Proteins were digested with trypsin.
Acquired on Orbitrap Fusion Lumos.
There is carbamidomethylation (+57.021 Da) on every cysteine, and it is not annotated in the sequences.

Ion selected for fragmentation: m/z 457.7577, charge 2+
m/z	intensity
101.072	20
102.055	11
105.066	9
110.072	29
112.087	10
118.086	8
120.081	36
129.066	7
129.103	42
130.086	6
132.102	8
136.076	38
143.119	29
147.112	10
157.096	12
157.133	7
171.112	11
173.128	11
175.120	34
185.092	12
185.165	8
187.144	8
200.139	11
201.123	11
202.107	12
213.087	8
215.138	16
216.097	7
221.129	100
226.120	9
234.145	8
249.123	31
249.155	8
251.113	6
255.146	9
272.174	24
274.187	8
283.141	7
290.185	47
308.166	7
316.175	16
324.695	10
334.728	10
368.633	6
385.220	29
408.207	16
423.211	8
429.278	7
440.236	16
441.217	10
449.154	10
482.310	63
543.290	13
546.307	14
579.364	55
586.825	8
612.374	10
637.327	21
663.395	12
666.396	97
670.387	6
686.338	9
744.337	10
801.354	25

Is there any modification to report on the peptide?
Modifications to report: none.

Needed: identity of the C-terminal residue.
R (arginine).

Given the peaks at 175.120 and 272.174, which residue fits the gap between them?
The step is 97.054; proline (P) has residue mass 97.053 and matches it.

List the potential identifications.
TFSPPLPR (0.99)

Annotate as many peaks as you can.
imm. R-NH3 (112.087) | imm. F (120.081) | SP-CO internal (157.096) | y1 (175.120) | SP internal (185.092) | a2 (221.129) | b2 (249.123) | y2-NH3 (255.146) | y2 (272.174) | y5^2 (290.185) | y6-H2O^2 (324.695) | y4 (482.310) | y5 (579.364) | y6 (666.396)

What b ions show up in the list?
b2.

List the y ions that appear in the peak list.
y1, y2, y4, y5 and y6.

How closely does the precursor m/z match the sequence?
The error is -1.4 ppm, given a calculated m/z of 457.7584.

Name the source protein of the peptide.
L-amino-acid oxidase (IL4I1, Q96RQ9), residues 331 to 338.